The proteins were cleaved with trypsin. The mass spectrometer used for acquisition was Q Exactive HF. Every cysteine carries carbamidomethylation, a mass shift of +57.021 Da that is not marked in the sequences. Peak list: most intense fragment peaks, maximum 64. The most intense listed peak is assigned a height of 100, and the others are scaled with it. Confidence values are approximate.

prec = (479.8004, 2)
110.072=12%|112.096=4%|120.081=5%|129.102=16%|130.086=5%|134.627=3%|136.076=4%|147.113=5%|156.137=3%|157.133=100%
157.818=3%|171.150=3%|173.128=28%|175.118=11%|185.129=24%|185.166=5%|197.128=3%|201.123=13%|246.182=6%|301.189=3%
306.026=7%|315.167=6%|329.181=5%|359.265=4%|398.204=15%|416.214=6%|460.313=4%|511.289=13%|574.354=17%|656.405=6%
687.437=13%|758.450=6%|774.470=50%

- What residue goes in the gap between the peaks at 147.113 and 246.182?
  They sit 99.069 apart, and that matches valine (V) (residue mass 99.068).

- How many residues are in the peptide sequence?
  The peptide is 9 residues long.

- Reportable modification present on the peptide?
  No reportable modification.

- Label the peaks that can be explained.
  147.113 y1 +K | 246.182 y2 +V | 359.265 y3 +L | 460.313 y4 +T | 574.354 y5 +N | 687.437 y6 +I | 774.470 y7 +S | 185.129 b2 +AL | 129.102 y1-H2O | 130.086 y1-NH3 | 157.133 a2 | 173.128 int. LS-CO | 201.123 int. LS | 315.167 int. SIN | 329.181 int. INT | 416.214 int. SINT

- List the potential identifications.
  ALSINTLVK - very high, 99%

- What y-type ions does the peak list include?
  y1, y2, y3, y4, y5, y6 and y7.

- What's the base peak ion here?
  m/z 157.133: a2, the first 2 residues (AL), charge 1+, minus CO.

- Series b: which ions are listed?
  b2.

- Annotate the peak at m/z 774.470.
  For m/z 774.470, the assignment is y7: the last 7 residues (SINTLVK), charge 1+.